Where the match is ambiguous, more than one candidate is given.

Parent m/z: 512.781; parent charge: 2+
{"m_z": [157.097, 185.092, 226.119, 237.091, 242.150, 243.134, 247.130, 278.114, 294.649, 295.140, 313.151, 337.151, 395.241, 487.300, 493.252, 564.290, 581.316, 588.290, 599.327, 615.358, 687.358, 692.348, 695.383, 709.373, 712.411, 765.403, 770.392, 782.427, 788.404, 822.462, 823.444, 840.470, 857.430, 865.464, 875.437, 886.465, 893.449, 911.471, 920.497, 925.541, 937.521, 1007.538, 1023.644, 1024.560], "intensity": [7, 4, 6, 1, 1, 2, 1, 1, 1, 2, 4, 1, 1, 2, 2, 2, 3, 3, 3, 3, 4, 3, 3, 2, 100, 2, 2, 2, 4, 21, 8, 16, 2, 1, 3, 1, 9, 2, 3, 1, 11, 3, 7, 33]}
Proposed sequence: SPQPQRAQL
Assignment confidence: confident, 99%
Modifications: none
Monoisotopic mass: 1023.5461 Da
Bonds covered: 6 of 8
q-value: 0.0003
Measured neutral mass: 1023.547 Da
Order not shown by the fragments: R6-A7, Q8-L9
What each peak is:
y4 487.300
y5 615.358
y6 712.411
y7 840.470
y8 937.521
b2 185.092
b3 313.151
b7 765.403
y2-H2O 242.150
y2-NH3 243.134
y6-NH3 695.383
y7-NH3 823.444
y8-NH3 920.497
b3-H2O 295.140
a2 157.097
prec 1024.560
PQ internal 226.119
PQRAQ internal 581.316

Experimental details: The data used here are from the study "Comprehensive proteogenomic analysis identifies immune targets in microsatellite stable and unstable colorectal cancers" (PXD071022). Sampled organism(s): Homo sapiens. The sample: material: primary tumor tissue (colon); clinical group: colorectal adenocarcinoma; extract: HLA class I peptides (W6/32 immunoprecipitation). No digest: the peptides were measured without adding a protease. Which instrument? Orbitrap Ascend.